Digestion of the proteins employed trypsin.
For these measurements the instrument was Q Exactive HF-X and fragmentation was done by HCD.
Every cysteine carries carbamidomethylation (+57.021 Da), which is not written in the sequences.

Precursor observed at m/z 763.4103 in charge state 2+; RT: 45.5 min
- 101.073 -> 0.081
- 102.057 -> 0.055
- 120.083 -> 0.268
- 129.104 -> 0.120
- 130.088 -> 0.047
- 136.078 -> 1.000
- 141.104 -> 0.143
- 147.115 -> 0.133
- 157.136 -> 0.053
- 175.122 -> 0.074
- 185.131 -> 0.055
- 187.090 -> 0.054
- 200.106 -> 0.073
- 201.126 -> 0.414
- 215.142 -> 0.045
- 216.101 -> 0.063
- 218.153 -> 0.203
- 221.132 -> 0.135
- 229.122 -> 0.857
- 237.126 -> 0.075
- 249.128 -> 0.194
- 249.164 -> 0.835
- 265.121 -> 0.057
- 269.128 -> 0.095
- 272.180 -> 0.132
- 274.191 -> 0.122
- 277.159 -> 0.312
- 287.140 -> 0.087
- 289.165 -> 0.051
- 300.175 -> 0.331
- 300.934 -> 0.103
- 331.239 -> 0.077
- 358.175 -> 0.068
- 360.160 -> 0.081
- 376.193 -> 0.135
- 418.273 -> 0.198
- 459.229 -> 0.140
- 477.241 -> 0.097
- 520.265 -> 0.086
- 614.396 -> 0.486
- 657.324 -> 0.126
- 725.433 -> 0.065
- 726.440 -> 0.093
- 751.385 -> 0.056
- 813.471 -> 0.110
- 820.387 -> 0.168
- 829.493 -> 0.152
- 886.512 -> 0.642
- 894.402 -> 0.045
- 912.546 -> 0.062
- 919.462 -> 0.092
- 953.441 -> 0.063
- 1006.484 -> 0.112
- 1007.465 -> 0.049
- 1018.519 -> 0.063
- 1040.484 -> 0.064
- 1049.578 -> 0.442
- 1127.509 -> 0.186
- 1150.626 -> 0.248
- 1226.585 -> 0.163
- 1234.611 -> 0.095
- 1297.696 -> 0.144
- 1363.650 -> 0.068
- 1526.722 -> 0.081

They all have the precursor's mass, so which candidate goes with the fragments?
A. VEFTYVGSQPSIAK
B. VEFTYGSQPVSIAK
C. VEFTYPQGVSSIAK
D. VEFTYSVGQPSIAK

B, VEFTYGSQPVSIAK. Matches (b and y ions) = 11 for A, 13 for B, 11 for C and 11 for D.

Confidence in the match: 99%
Matched peaks: 101.073 [imm. Q] | 102.057 [imm. E] | 120.083 [imm. F] | 129.104 [y1-H2O] | 130.088 [y1-NH3] | 136.078 [imm. Y] | 147.115 [y1] | 157.136 [int IA-CO] | 185.131 [int IA] | 201.126 [a2] | 216.101 [int SQ] | 218.153 [y2] | 221.132 [int FT-CO] | 229.122 [b2] | 237.126 [int TY-CO] | 249.128 [int FT] | 265.121 [int TY] | 331.239 [y3] | 376.193 [b3] | 418.273 [y4] | 459.229 [b4-H2O] | 477.241 [b4] | 614.396 [y6] | 725.433 [y7-NH3] | 829.493 [y8] | 886.512 [y9] | 1049.578 [y10] | 1150.626 [y11] | 1297.696 [y12]
Probably co-isolated: YLAGASAQYESEVVYHNMQK/3 at m/z 763.37, with 277.159 [b2] | 520.265 [y4] | 657.324 [y5] | 820.387 [y6] | 919.462 [y7] | 1234.611 [y10] | 1363.650 [y11] | 1526.722 [y12]